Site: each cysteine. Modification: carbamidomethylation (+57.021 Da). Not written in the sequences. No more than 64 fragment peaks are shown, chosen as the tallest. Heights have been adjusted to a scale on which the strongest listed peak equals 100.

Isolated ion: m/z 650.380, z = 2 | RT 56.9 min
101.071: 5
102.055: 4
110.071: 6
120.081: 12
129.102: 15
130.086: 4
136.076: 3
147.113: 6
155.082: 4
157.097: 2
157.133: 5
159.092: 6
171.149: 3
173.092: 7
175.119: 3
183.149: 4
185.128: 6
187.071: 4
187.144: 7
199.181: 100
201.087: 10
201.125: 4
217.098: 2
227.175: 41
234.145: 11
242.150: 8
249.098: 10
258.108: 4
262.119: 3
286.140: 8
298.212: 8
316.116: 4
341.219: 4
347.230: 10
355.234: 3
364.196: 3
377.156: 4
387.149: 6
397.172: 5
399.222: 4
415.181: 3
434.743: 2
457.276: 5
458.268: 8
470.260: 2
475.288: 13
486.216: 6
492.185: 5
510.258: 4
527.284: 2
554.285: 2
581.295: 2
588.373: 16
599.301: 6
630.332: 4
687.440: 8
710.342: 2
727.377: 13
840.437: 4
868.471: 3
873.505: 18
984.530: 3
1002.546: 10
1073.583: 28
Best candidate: IIAEGEVLQLSK
Reliability: 99%
Elemental formula: C58H102N14O19; Calculated monoisotopic mass: 1298.7446 Da; Precursor neutral mass: 1298.745 Da; Residues whose order the peaks leave open: G5-E6
Ions assigned: 101.071 -> Q immonium | 102.055 -> E immonium | 129.102 -> y1-H2O | 130.086 -> y1-NH3 | 147.113 -> y1 | 157.133 -> IA-CO internal | 173.092 -> AE-CO internal | 185.128 -> IA internal | 187.071 -> EG internal | 199.181 -> a2 | 201.087 -> AE internal | 201.125 -> LS internal | 227.175 -> b2 | 234.145 -> y2 | 242.150 -> LQ internal | 258.108 -> AEG internal | 286.140 -> GEV internal | 298.212 -> b3 | 316.116 -> EGE internal | 341.219 -> VLQ internal | 347.230 -> y3 | 355.234 -> LQL internal | 387.149 -> AEGE internal | 399.222 -> GEVL internal | 415.181 -> EGEV internal | 457.276 -> y4-H2O | 470.260 -> EVLQ internal | 475.288 -> y4 | 588.373 -> y5 | 687.440 -> y6 | 873.505 -> y8 | 984.530 -> y9-H2O | 1002.546 -> y9 | 1073.583 -> y10

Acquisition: Protease: trypsin. MS2 spectra: HCD, acquired on Q Exactive.